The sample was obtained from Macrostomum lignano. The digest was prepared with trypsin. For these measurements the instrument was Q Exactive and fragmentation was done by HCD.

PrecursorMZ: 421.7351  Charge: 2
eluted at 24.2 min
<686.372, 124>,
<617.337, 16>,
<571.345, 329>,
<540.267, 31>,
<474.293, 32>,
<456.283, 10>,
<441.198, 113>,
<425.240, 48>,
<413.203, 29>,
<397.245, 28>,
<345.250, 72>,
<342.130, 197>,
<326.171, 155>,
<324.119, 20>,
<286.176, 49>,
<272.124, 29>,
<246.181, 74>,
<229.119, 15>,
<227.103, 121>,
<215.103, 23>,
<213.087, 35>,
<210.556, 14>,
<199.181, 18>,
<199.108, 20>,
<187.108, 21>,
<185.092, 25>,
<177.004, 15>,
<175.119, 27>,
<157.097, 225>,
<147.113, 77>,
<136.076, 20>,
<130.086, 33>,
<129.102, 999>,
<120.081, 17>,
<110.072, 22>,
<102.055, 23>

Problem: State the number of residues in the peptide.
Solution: Its length is 8 residues.

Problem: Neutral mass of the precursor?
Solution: The value is 841.456 Da, the product of (m/z − 1.00728) and 2.

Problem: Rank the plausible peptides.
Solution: GVDPEVVK 0.99

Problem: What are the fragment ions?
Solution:
ion	m/z
imm E	102.055
a_2	129.102
y_1-NH3	130.086
y_1	147.113
b_2	157.097
int. DP-CO	185.092
int. VD-CO	187.108
int. PE-CO	199.108
int. DP	213.087
int. VD	215.103
int. PE	227.103
int. EV	229.119
y_2	246.181
b_3	272.124
y_5 2+	286.176
int. DPE-H2O	324.119
int. PEV	326.171
int. DPE	342.130
y_3	345.250
int. PEVV	425.240
int. VDPE	441.198
y_4-H2O	456.283
y_4	474.293
y_5	571.345
y_6	686.372